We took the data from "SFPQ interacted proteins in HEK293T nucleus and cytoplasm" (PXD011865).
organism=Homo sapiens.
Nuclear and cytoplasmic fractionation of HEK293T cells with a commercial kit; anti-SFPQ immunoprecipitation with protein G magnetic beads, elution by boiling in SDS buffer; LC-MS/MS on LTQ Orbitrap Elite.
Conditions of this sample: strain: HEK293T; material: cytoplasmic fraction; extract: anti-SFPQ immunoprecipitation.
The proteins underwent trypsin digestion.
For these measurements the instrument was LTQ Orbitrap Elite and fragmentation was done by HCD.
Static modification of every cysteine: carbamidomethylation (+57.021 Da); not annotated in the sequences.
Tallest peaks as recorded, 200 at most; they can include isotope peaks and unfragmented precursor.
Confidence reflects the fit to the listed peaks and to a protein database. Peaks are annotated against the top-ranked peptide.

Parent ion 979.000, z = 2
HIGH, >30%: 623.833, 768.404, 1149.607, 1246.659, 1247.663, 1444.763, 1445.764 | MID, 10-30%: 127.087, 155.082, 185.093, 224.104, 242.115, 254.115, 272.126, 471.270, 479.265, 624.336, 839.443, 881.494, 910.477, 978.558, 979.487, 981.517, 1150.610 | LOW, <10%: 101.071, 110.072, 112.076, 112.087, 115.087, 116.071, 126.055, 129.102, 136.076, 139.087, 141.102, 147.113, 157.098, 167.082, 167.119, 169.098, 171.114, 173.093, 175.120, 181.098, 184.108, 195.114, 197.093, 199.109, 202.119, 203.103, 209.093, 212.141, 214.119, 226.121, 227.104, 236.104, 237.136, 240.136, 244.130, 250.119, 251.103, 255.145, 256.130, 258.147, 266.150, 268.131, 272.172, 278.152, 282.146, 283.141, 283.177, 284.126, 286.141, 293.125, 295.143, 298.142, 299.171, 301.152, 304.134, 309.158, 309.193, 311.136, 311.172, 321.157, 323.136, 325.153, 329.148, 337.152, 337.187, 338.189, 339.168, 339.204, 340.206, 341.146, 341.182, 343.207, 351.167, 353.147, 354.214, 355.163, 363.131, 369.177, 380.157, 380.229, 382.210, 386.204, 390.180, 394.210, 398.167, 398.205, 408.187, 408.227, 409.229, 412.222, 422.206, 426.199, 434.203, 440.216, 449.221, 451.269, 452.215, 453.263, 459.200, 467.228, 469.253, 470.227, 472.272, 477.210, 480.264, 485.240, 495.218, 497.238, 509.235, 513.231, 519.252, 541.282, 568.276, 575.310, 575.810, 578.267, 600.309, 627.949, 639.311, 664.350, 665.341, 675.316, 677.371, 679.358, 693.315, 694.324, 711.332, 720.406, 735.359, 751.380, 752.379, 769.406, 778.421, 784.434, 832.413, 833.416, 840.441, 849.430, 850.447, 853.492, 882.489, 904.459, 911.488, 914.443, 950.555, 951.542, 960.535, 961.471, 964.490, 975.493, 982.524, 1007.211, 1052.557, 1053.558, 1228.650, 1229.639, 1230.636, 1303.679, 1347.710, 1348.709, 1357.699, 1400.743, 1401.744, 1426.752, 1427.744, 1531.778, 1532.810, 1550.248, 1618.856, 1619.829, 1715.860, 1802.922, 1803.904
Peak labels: 175.120: y1, 272.172: y2, 343.207: y3, 471.270: y4, 600.309: y5, 768.404: y7, 839.443: y8, 910.477: y9, 981.517: y10, 1052.557: y11, 1149.607: y12, 575.310: y12 2+, 1246.659: y13, 623.833: y13 2+, 1347.710: y14, 1444.763: y15, 1531.778: y16, 1802.922: y19, 155.082: b2, 242.115: b3, 339.168: b4, 426.199: b5, 513.231: b6, 711.332: b8, 255.145: y2-NH3, 751.380: y7-NH3, 964.490: y10-NH3, 1228.650: y13-H2O, 1229.639: y13-NH3, 1426.752: y15-H2O, 1427.744: y15-NH3, 849.430: y18-H2O 2+, 224.104: b3-H2O, 321.157: b4-H2O, 408.187: b5-H2O, 495.218: b6-H2O, 127.087: a2, 214.119: a3, 311.172: a4, 398.205: a5, 485.240: a6, 141.102: internal PA-CO, 157.098: internal PS-CO, 167.082: internal PS-H2O, 167.119: internal PP-CO, 169.098: internal PA, 171.114: internal PT-CO, 181.098: internal PT-H2O, 185.093: internal PS, 195.114: internal PP, 199.109: internal PT, 240.136: internal PAA, 254.115: internal SPS-H2O, 266.150: internal PPA, 268.131: internal SPT-H2O, 272.126: internal SPS, 282.146: internal PSP, 286.141: internal SPT, 298.142: internal PAE, 311.136: internal AEQ-H2O, 329.148: internal AEQ, 337.187: internal PPAA, 369.177: internal PSPS, 382.210: internal PAAAA, 408.227: internal PPAAA, 470.227: internal PSSPT, 479.265: internal PPAAAA, 497.238: internal PAEQA, 101.071: Q immonium, 112.087: R-NH3 immonium, 338.189: internal PPAA iso1, 409.229: internal PPAAA iso1, 472.272: y4 iso1, 575.810: y12 2+ iso1, 624.336: y13 2+ iso1, 752.379: y7-NH3 iso1, 769.406: y7 iso1, 840.441: y8 iso1, 911.488: y9 iso1, 982.524: y10 iso1, 1053.558: y11 iso1, 1150.610: y12 iso1, 1230.636: y13-NH3 iso1, 1247.663: y13 iso1, 1348.709: y14 iso1, 1445.764: y15 iso1
Leading candidate: GPSPSSPTPPAAAAPAEQAPR (secure)
Modifications: none
Chemical formula: C84H133N25O29
Calculated monoisotopic mass: 1955.9701 Da
Bonds covered: 18 of 20
Precursor neutral mass: 1955.985 Da